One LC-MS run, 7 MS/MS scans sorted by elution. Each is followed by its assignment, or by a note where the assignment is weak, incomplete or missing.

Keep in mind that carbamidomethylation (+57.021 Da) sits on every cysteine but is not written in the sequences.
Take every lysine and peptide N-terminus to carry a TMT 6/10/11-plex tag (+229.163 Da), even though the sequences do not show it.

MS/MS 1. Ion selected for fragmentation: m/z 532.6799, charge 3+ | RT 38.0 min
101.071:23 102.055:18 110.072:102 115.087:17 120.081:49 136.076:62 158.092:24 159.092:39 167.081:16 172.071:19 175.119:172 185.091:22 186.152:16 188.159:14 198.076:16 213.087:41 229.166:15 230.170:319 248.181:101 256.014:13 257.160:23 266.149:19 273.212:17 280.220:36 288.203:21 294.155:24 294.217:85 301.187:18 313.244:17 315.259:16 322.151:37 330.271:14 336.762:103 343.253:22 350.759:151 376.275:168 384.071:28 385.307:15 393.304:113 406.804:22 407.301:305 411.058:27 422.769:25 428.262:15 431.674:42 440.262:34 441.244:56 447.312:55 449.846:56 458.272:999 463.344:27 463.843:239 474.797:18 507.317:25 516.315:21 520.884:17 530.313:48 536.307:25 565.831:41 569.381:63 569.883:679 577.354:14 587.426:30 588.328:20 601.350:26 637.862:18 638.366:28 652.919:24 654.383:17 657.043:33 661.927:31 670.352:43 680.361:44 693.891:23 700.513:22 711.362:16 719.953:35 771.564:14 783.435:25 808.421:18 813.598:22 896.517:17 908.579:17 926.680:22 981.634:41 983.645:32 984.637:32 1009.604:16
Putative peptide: KILLNIEHR isolated at M+2, 85%
Elemental formula: C67[13C]8H130N18[15N]2O17
Intensity explained: 27%
Bond coverage: 5 of 8
Neutral mass: 1595.018 Da (M+2 peak)
Marked peaks: y1 (175.119), b1 (587.426), b1^2 (294.217), b2 (700.513), b2^2 (350.759), b3 (813.598), b3^2 (407.301), b4 (926.680), b4^2 (463.843), y1-17 (158.092), immonium E (102.055), immonium H (110.072), cleaved tag (230.170)

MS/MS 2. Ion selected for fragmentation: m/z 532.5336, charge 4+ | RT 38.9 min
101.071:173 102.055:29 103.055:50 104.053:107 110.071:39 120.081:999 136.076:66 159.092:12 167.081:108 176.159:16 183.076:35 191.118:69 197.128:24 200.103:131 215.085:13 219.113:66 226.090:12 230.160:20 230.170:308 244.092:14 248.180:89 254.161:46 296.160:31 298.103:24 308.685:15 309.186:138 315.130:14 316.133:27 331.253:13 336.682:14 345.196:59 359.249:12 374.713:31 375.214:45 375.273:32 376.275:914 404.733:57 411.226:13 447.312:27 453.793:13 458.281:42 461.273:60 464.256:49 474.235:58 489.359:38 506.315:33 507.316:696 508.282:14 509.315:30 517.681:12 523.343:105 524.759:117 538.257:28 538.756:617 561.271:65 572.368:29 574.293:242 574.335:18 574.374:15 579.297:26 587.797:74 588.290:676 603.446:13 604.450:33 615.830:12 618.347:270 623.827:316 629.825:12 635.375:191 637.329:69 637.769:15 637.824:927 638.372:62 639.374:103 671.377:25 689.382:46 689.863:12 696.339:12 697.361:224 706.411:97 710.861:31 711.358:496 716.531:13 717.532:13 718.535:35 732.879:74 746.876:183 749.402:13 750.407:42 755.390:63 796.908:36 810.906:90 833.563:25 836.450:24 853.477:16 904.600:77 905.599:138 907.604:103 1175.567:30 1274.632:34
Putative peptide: ESN[Deamidated]RTEEVVFAQMK, 95%
Elemental formula: C86[13C]8H153N21[15N]2O30S
Intensity explained: 70%
Bond coverage: 9 of 13
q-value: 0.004
Neutral mass: 2126.105 Da
Marked peaks: y1 (376.275), y2 (507.316), y2^2 (254.161), y3 (635.375), y4 (706.411), y5 (853.477), b3 (561.271), b6^2 (474.235), b7^2 (538.756), b8 (1175.567), b8^2 (588.290), b9 (1274.632), b9^2 (637.824), b10^2 (711.358), b11^2 (746.876), b12^2 (810.906), y1-17 (359.249), y3-17 (618.347), y4-17 (689.382), y4-17^2 (345.196), y5-17 (836.450), y10-17^2 (697.361), internal-FA-28 (191.118), internal-AQ (200.103), internal-FA (219.113), immonium Q (101.071), immonium E (102.055), immonium M (104.053), immonium F (120.081), cleaved tag (230.170)

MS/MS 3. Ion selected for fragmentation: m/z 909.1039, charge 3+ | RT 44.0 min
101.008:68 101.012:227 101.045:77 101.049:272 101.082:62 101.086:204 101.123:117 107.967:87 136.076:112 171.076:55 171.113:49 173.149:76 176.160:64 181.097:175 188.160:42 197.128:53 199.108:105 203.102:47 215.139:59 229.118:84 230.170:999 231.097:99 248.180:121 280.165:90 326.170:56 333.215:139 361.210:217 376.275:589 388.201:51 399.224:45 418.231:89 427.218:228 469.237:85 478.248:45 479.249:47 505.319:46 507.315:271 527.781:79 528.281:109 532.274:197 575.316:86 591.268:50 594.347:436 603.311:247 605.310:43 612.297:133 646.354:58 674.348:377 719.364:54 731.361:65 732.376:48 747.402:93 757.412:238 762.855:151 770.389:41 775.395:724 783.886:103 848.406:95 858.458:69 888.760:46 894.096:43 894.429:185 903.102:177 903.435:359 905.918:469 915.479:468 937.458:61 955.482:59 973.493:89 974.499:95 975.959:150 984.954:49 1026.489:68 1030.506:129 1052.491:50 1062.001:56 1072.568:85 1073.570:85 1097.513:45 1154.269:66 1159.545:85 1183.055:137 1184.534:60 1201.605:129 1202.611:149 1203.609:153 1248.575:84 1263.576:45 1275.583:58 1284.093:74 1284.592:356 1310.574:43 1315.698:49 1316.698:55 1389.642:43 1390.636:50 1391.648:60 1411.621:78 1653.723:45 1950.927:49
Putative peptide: MGNAATPTVEITEEDGTYSMK plus a sodium ion in place of a proton (+21.982 Da), site not determined, 90%
Neutral mass: 2724.290 Da
Marked peaks: y1 (376.275), y2 (507.315), y3 (594.347), y4 (757.412), y5 (858.458), y6 (915.479), y7 (1030.506), y8^2 (591.268), y9 (1310.574), y10 (1411.621), y11^2 (762.855), y15 (1950.927), y15^2 (975.959), y16^2 (1026.489), y17^2 (1062.001), y18^2 (1097.513), y20^2 (1183.055), b1 (361.210), b2 (418.231), b3 (532.274), b4 (603.311), b5 (674.348), b6 (775.395), b8 (973.493), b9 (1072.568), b10 (1201.605), b8-18 (955.482), a1 (333.215), a4 (575.316), a5 (646.354), a6 (747.402), p-18^3 (903.102), p-17^3 (903.435), internal-TP-28 (171.113), internal-TP-18 (181.097), internal-IT-18 (197.128), internal-TP (199.108), internal-TE-28 (203.102), internal-IT (215.139), internal-VE (229.118), internal-TE (231.097), internal-TPTV (399.224), internal-PTVE (427.218), immonium Y (136.076), cleaved tag (230.170), b8+i (974.499), b9+i (1073.570), b10+i (1202.611), b10+2i (1203.609)

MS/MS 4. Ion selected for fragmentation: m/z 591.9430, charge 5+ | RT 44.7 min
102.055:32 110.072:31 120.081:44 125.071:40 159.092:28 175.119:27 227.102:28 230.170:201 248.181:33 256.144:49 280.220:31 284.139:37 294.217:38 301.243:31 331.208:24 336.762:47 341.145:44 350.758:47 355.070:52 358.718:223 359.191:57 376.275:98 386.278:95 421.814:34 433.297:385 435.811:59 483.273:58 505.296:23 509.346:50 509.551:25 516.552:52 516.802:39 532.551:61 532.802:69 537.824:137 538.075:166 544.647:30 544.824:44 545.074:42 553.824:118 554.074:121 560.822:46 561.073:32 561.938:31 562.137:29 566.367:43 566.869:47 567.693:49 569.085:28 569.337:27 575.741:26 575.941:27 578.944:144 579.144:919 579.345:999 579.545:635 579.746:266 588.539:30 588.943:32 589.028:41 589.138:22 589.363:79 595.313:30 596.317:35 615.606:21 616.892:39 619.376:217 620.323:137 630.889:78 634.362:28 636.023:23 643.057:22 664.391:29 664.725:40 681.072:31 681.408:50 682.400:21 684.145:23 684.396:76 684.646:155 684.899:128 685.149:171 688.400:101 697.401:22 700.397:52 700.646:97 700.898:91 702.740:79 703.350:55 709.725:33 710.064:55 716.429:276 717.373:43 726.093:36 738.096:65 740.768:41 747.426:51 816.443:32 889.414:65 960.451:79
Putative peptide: unassigned
Neutral mass: 2954.679 Da

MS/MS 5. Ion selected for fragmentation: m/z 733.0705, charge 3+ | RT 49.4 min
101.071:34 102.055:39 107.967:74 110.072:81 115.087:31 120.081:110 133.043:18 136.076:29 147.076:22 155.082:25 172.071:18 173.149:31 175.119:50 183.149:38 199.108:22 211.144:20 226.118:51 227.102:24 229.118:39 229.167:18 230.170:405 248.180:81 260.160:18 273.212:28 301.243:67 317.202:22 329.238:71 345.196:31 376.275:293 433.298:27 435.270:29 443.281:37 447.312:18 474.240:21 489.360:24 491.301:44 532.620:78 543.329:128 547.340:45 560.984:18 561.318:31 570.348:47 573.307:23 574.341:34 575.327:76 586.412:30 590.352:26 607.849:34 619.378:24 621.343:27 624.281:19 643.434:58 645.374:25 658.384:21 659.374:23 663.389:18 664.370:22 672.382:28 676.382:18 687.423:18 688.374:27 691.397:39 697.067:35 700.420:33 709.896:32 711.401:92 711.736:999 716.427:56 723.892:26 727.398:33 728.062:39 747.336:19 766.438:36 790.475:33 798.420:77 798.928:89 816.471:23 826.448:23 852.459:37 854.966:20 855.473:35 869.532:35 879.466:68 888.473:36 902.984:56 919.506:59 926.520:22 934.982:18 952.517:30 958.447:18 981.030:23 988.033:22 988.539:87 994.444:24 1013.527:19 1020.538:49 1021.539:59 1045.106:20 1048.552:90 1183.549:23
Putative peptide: VNFTVEEIRELM[Oxidation]DK, 99%
Elemental formula: C91[13C]8H163N21[15N]2O30S
Intensity explained: 50%
Bond coverage: 10 of 13
Neutral mass: 2196.190 Da
Marked peaks: y1 (376.275), y2 (491.301), y7^2 (575.327), y13^2 (934.982), b1 (329.238), b2 (443.281), b3 (590.352), b4 (691.397), b6 (919.506), b7 (1048.552), b9^2 (659.374), b10^2 (723.892), y3-64 (574.341), y4-64 (687.423), y5-64 (816.471), y7-64^2 (543.329), y13-64^2 (902.984), a1 (301.243), p-64^3 (711.736), p-17^3 (727.398), immonium E (102.055), immonium F (120.081), cleaved tag (230.170)

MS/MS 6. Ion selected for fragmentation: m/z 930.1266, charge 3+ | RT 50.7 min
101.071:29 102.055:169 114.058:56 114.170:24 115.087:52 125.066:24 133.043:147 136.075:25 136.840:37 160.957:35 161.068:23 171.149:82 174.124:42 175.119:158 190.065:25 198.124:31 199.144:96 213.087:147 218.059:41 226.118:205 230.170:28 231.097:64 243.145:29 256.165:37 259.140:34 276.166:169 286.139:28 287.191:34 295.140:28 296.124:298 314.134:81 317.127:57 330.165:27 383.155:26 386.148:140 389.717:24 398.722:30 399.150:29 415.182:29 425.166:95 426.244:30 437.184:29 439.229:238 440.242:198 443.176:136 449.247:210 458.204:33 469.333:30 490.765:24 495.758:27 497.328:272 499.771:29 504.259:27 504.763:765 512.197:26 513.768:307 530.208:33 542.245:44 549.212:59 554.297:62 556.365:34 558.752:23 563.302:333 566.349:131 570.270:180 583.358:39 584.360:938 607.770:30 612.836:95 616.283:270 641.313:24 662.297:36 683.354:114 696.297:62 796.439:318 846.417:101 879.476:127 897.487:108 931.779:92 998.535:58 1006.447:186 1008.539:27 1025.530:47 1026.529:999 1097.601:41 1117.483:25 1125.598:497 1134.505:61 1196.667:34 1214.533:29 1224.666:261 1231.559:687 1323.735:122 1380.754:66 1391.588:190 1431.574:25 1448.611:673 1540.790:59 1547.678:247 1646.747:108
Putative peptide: GPLSPDTEVVVGCP[Oxidation]QCYLMYTR isolated at M+1, 90%
Elemental formula: C118[13C]4H192N29[15N]O38S3
Intensity explained: 55%
Bond coverage: 19 of 21
Neutral mass: 2787.358 Da (M+1 peak)
Marked peaks: y1 (175.119), y2 (276.166), y3 (439.229), y4 (570.270), y5 (683.354), y6 (846.417), y7 (1006.447), y8 (1134.505), b1 (287.191), b3 (497.328), b4 (584.360), b6 (796.439), b7 (897.487), b8 (1026.529), b9 (1125.598), b10 (1224.666), b11 (1323.735), b12 (1380.754), b13 (1540.790), y2-17 (259.140), y8-17 (1117.483), y8-18^2 (558.752), b4-18 (566.349), b7-18 (879.476), a3 (469.333), a4 (556.365), a8 (998.535), a9 (1097.601), a10 (1196.667), internal-VV-28 (171.149), internal-GC-28 (190.065), internal-VV (199.144), internal-PD (213.087), internal-GC (218.059), internal-TE (231.097), internal-VVG (256.165), internal-PDT-18 (296.124), internal-PDT (314.134), internal-VGC (317.127), internal-TEV (330.165), internal-CYL (437.184), internal-PDTE (443.176), internal-PDTEV (542.245), internal-PDTEVV (641.313), immonium Q (101.071), immonium E (102.055), immonium C(cam) (133.043), immonium Y (136.075), cleaved tag (230.170)

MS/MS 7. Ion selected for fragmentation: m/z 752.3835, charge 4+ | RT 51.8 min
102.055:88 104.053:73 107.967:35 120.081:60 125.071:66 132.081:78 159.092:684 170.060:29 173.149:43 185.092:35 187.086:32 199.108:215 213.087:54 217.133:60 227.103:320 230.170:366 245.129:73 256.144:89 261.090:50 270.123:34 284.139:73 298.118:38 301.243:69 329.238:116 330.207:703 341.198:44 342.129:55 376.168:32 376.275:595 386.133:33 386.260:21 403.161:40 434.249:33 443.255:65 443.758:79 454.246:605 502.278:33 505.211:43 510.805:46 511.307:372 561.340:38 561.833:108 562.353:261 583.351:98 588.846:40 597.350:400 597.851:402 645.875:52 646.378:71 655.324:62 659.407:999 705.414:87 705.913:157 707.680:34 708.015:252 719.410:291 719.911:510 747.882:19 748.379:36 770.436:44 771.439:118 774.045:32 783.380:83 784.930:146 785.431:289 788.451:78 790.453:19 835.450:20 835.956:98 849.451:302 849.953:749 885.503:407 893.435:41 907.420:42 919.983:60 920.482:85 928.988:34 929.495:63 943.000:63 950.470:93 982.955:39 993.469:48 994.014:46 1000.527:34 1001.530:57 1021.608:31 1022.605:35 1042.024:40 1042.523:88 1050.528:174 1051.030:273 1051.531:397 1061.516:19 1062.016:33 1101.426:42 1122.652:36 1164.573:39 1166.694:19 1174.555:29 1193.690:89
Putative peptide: VGYKDTAPFMEWTDPEPWK, carrying a sodium ion in place of a proton (+21.982 Da) at an undetermined site, 90%
Neutral mass: 3005.505 Da
Marked peaks: y1 (376.275), y2 (562.353), y3 (659.407), y3^2 (330.207), y4 (788.451), y5 (885.503), y5^2 (443.255), y8^2 (655.324), y12^2 (907.420), y14^2 (993.469), y18^3 (893.435), b1 (329.238), b2 (386.260), b5 (1021.608), b5^2 (511.307), b6 (1122.652), b6^2 (561.833), b7 (1193.690), b7^2 (597.350), b8^2 (645.875), b9^2 (719.410), b10^2 (784.930), b11^2 (849.451), b14^2 (1061.516), y4-18 (770.436), y5-18^2 (434.249), a1 (301.243), p-18^4 (747.882), internal-PE-28 (199.108), internal-PF-28 (217.133), internal-PE (227.103), internal-PF (245.129), internal-PW-28 (256.144), internal-ME (261.090), internal-PW (284.139), internal-PFM (376.168), internal-PFME (505.211), immonium E (102.055), immonium M (104.053), immonium F (120.081), immonium W (159.092), cleaved tag (230.170), b7^2+i (597.851), b8^2+i (646.378), b5+i (1022.605), b14^2+i (1062.016)

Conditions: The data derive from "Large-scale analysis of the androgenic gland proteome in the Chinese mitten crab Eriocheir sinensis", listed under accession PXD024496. The sample was obtained from Eriocheir sinensis. Digestion of the proteins employed trypsin. The fragmentation method was HCD, and the measurements were made on Q Exactive HF.